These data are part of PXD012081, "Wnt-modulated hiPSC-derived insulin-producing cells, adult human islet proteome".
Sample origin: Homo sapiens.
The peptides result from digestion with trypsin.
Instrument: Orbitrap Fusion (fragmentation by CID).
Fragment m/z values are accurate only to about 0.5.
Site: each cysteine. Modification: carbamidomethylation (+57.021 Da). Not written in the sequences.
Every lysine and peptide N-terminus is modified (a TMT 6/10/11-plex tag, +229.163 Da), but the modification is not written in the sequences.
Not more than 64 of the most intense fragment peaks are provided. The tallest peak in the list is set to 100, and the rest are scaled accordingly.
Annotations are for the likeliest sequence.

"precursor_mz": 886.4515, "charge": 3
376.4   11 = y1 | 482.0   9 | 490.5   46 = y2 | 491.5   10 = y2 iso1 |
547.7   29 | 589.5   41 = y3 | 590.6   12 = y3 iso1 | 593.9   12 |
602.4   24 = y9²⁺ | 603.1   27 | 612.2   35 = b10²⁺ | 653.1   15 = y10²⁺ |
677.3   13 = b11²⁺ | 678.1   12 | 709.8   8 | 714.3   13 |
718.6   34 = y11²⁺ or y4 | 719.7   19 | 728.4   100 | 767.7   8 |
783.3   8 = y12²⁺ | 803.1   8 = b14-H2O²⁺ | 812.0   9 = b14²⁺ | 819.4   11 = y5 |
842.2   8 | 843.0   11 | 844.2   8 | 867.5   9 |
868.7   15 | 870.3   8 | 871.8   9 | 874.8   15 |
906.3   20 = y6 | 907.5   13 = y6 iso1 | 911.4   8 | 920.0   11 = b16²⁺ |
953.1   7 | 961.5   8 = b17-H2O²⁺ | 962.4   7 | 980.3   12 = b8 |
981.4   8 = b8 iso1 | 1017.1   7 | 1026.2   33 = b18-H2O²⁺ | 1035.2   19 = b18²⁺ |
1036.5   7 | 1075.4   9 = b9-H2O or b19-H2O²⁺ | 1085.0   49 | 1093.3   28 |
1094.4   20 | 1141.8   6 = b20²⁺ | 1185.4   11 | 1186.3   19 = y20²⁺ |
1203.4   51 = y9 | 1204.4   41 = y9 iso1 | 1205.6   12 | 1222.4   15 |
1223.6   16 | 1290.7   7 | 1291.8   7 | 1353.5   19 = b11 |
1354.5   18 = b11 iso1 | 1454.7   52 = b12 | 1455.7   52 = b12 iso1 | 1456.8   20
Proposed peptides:
  GLFSSDSGIEMTPAESTEVNK (99%)
Mods: only the fixed ones
Molecular formula: C108[13C]8H187N25[15N]2O41S
Error: +0.7 ppm
Matched intensity: 55%
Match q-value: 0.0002
Taxon: Homo sapiens